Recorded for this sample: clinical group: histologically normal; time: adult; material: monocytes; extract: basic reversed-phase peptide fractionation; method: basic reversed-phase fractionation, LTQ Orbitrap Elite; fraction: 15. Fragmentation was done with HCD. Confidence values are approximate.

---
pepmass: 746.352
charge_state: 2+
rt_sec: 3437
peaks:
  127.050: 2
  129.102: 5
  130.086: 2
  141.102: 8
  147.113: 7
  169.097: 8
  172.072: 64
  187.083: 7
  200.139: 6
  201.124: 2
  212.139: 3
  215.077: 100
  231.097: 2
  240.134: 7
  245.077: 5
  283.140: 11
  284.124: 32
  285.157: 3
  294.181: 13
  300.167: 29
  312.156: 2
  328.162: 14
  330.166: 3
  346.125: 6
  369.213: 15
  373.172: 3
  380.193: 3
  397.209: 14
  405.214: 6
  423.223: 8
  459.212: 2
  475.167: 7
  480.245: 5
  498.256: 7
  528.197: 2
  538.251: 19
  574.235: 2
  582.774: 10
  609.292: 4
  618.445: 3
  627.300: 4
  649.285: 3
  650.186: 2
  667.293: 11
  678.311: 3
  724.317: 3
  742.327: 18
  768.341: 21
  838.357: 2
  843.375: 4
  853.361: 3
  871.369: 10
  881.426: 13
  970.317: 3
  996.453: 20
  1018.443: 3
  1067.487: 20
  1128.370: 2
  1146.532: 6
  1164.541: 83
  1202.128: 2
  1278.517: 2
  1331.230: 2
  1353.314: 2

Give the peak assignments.
  147.113 y1 +K
  294.181 y2 +F
  423.223 y3 +E
  538.251 y4 +D
  667.293 y5 +E
  768.341 y6 +T
  881.426 y7 +I
  996.453 y8 +D
  1067.487 y9 +A
  1164.541 y10 +P
  582.774 y10++
  215.077 b2 +(carb)-GN
  328.162 b3 +L
  129.102 y1-H2O
  130.086 y1-NH3
  405.214 y3-H2O
  649.285 y5-H2O
  1146.532 y10-H2O
  187.083 a2
  300.167 a3
  141.102 internal-PA-CO
  169.097 internal-PA
  231.097 internal-TE
  245.077 internal-ED
  284.124 internal-PAD
  312.156 internal-DIT-H2O
  330.166 internal-DIT
  346.125 internal-TED
  397.209 internal-LPAD
  459.212 internal-DITE
  475.167 internal-TEDE
  498.256 internal-PADIT
  627.300 internal-PADITE

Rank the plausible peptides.
#1 (carb)-GNLPADITEDEFK: firm, 99%

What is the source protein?
Splicing factor, proline- and glutamine-rich (SFPQ, P23246), residues 302 to 314.

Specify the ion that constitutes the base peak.
m/z 215.077, ion b2, the first 2 residues (GN), charge 1+.